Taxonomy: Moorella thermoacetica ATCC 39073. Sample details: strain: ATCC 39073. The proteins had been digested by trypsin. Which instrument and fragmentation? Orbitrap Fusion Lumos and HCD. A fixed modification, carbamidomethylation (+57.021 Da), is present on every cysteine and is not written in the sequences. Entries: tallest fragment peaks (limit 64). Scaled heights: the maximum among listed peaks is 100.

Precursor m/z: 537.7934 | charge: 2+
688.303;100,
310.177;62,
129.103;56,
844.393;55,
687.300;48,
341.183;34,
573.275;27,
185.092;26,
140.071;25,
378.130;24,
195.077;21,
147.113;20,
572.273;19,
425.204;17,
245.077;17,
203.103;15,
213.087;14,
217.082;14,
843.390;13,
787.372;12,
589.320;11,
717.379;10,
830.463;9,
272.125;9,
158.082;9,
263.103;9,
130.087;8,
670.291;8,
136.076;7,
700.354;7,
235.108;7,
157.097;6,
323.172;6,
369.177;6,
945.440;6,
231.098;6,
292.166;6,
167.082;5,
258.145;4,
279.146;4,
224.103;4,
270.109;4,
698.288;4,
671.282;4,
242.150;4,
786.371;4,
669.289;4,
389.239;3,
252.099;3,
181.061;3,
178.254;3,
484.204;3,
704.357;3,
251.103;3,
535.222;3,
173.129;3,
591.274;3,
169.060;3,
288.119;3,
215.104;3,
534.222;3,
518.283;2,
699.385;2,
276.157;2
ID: SLGIIGAN[+0.9840]GSGK
Conf.: very low
Measured neutral mass: 1073.572 Da
What each peak is:
y1+ 147.113
y7+ 591.274
y8+ 704.357
b3+ 258.145
y1-H2O+ 129.103
y1-NH3+ 130.087
a2+ 173.129